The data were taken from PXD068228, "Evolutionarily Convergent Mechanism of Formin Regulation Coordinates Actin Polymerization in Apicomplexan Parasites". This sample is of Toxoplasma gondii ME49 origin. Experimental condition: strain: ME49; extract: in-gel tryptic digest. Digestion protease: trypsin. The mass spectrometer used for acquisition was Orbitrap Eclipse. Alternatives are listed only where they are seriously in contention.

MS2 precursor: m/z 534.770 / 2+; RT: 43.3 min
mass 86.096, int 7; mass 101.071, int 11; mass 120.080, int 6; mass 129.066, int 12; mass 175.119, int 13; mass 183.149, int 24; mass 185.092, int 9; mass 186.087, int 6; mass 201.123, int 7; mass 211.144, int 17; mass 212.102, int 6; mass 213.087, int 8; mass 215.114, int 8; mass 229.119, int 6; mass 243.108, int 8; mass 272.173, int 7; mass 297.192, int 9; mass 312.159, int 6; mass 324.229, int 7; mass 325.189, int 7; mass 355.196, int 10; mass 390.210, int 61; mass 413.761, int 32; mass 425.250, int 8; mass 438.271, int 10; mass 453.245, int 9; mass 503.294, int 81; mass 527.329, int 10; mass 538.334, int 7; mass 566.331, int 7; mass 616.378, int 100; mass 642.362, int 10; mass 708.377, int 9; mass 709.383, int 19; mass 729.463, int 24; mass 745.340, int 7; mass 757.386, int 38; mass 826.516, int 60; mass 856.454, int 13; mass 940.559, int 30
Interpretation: DPVDDAAIPR
Probability correct: 99%
Alternative assignments: none
PTMs: none | Calculated monoisotopic mass: 1067.5247 Da | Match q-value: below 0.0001 | From protein: Transmembrane protein (TGME49_238150, A0A125YRJ5) | Protein positions: 44-53 | Residues whose order the peaks leave open: D1-P2, A6-I8
Labelled peaks: 86.096 immonium L/I; 175.119 y1; 185.092 a2; 213.087 b2; 272.173 y2; 312.159 b3; 527.329 y5; 642.362 y6; 757.386 y7; 856.454 y8
Probably co-isolated: GAGGPILIGSAR [z=2] - 129.066 b2; 186.087 b3; 243.108 b4; 390.210 y4; 453.245 b6; 503.294 y5; 566.331 b7; 616.378 y6; 729.463 y7; 826.516 y8; 940.559 y10